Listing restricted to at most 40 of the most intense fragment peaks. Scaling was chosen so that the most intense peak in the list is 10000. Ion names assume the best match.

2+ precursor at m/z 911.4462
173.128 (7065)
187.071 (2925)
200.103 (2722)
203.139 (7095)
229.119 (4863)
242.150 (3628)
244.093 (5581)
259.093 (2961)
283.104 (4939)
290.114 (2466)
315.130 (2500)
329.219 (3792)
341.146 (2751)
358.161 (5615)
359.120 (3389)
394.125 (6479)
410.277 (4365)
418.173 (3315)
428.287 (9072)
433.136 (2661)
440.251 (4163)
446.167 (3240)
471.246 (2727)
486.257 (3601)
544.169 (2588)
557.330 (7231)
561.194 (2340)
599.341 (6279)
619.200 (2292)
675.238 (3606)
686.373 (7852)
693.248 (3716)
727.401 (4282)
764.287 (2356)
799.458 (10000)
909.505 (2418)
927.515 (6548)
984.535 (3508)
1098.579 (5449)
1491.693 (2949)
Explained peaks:
- 173.128: a2
- 187.071: internal DA
- 200.103: internal AGA
- 203.139: y2
- 229.119: internal VE
- 242.150: y3-H2O
- 244.093: internal DAG
- 259.093: internal EE
- 315.130: internal DAGA
- 329.219: b3
- 358.161: internal VEE
- 359.120: internal DDAG
- 394.125: internal YDD
- 410.277: b4-H2O
- 428.287: b4
- 471.246: internal VEEL
- 486.257: internal KVEE
- 557.330: b5
- 686.373: b6
- 799.458: b7
- 909.505: b8-H2O
- 927.515: b8
- 984.535: b9
- 1098.579: b10
- 1491.693: b13
Rank 1: SLKVEELQGNYDDAGAL
Estimated confidence: 0.99
Runners-up: none
Modifications: none; Theoretical neutral mass: 1820.8792 Da; Bond coverage: 10 of 16; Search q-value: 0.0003; Source protein: Vitelline membrane outer layer protein 1 (CELE_Y57G11A.2, G5EBG1); Residues: 111-127; Species: Caenorhabditis elegans; Order not fixed by the main ion series: S1-K3, Y11-D13, A14-G15, A16-L17

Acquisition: The biological material was derived from Caenorhabditis elegans. Sample conditions: strain: syp-4::ha(ie29); gfp::cosa-1(meIs8); genotype: HA-tagged SYP-4, GFP-tagged COSA-1; material: meiotic nuclei from germline; time: young adult (48 hours after L1); medium: peptone-enriched nematode growth medium with E. coli OP50; treatment: bait: anti-HA antibody (SYP-4::HA); extract: anti-HA immunoprecipitation, in-gel digestion. Peptides were produced with chymotrypsin as the protease.